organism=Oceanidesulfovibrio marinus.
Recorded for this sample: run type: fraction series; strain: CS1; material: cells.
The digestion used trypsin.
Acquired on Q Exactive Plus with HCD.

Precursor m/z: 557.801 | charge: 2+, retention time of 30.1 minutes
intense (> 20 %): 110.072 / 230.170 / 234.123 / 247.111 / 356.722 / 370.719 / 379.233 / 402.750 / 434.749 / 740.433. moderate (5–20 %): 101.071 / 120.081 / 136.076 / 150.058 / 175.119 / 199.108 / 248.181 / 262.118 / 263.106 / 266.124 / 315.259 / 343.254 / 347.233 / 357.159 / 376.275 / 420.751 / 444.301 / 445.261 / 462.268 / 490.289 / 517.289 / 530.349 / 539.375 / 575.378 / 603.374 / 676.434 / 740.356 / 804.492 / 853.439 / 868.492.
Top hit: (+229.16)-IM(+15.99)IHQPM
Conf.: 99%
Other candidates: n/a
Modified residues: a TMT 6/10/11-plex tag on the N-terminus and oxidation on M2; Molecular formula: C46[13C]4H84N11[15N]O12S2; Calculated mass: 1113.5878 Da; Intensity explained: 56%; Protein's organism: Oceanidesulfovibrio marinus; Residues whose order the peaks leave open: none
Fragment ions:
101.07,Q immonium
110.07,H immonium
150.06,y1
230.17,whole tag
247.11,y2
266.12,int(HQ)
315.26,a1
343.25,b1
357.16,y3-H2O
370.72,b4++
434.75,b5++
490.29,b2
539.38,b3-CH4SO
575.38,a3
603.37,b3
676.43,b4-CH4SO
740.43,b4
804.49,b5-CH4SO
868.49,b5